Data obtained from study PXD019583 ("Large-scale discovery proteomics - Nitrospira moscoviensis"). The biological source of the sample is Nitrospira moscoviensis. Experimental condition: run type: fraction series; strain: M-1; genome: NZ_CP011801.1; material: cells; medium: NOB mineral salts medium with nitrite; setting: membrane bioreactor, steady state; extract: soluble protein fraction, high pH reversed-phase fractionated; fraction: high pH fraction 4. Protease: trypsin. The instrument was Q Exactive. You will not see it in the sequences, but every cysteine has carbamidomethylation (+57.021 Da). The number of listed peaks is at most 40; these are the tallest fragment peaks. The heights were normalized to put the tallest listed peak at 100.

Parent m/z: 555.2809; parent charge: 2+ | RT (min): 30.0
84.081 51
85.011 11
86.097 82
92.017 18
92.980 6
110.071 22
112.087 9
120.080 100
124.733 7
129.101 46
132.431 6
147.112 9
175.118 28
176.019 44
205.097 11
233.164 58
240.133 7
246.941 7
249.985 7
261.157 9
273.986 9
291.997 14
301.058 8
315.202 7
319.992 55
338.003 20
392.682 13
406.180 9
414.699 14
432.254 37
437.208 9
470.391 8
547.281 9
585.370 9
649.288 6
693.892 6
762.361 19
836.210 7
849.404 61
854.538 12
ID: LFSGSADGTVR [very strong, 99%]
Modified residues: none
Elemental formula: C47H76N14O17
Matched intensity: 47%
Neutral mass: 1108.547 Da
Stretches of unproven order: L1-F2, G4-A6, G8-V10
Fragment assignments:
L/I immonium 86.097
R-NH3 immonium 112.087
F immonium 120.080
y1 175.118
a2 233.164
b2 261.157
y4 432.254
y5 547.281
y8 762.361
y9 849.404